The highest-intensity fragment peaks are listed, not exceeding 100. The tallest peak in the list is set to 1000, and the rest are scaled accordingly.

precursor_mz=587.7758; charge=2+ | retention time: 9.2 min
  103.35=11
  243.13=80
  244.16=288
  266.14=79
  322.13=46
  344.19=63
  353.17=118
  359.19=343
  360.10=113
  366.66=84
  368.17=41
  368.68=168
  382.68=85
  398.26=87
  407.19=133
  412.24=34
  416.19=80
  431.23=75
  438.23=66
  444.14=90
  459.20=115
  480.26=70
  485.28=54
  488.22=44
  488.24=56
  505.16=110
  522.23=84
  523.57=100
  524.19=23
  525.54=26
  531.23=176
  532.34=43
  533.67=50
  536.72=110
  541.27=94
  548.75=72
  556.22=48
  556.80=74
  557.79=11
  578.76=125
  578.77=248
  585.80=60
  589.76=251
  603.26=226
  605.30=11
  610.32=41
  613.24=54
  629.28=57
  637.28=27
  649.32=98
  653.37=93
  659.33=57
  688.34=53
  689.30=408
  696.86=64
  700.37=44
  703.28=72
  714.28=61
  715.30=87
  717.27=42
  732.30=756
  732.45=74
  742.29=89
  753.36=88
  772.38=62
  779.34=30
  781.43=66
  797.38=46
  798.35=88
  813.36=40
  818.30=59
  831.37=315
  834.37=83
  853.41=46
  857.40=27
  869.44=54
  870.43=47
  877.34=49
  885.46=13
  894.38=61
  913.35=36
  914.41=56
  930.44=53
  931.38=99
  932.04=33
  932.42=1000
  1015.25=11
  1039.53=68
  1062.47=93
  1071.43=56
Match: LETVEDEDPK
ID confidence: 0.99
Runners-up: n/a
Calculated mass: 1173.5401 Da; Precursor error: -2.6 ppm; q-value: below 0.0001; Protein: Biopolymer transport protein ExbD/TolR (Amuc_0546, B2UP14); Measured neutral mass: 1173.537 Da
Explained peaks:
932.42  y8
732.30  y6
359.19  y3
831.37  y7
244.16  y2
578.77  parent-H2O^2+
603.26  y5
531.23  y9^2+
407.19  y7-H2O^2+
360.10  int DED
931.38  b8
798.35  b7-H2O
366.66  y6^2+
522.23  y9-H2O^2+
243.13  b2
416.19  y7^2+
344.19  b3
714.28  y6-H2O
488.24  y4
914.41  y8-H2O
813.36  y7-H2O

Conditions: Material from Akkermansia muciniphila ATCC BAA-835 was analysed. Sample conditions: strain: ATCC BAA-835; treatment: monoculture; medium: BHI base medium; material: cell pellet; time: 24 h. Digested with trypsin. For these measurements the instrument was timsTOF Pro.